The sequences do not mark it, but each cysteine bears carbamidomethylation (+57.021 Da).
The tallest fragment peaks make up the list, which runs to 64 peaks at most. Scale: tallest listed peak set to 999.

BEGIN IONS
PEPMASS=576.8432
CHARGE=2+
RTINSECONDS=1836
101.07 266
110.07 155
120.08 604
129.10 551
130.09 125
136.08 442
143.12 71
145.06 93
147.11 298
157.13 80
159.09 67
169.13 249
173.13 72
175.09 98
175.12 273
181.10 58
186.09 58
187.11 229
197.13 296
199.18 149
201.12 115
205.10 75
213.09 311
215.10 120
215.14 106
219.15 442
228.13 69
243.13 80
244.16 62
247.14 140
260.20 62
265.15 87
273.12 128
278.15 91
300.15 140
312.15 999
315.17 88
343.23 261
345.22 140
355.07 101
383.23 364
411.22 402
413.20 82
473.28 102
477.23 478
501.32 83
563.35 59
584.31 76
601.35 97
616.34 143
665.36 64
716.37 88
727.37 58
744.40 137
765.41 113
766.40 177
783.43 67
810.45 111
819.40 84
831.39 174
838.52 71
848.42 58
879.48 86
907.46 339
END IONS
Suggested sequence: KGEPVWIPVK (probable, 90%)
Monoisotopic mass: 1151.6703 Da
Error: +1.4 ppm
Backbone bonds with an ion: 3 of 9
Residues whose order the peaks leave open: K1-E3, P4-I7, P8-V9
Peak labels:
- 129.10: y(1)-H2O
- 130.09: y(1)-NH3
- 147.11: y(1)
- 159.09: imm. W
- 247.14: b(5)-H2O++
- 315.17: b(3)
- 343.23: y(3)
- 810.45: b(7)
- 838.52: y(7)

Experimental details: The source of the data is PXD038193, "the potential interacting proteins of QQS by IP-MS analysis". The biological material was derived from Arabidopsis thaliana. Experimental condition: material: anthers; time: flower stage 12-15; genotype: wild type; extract: anti-FLAG immunoprecipitation. The sample was digested using trypsin. Acquisition: HCD on LTQ.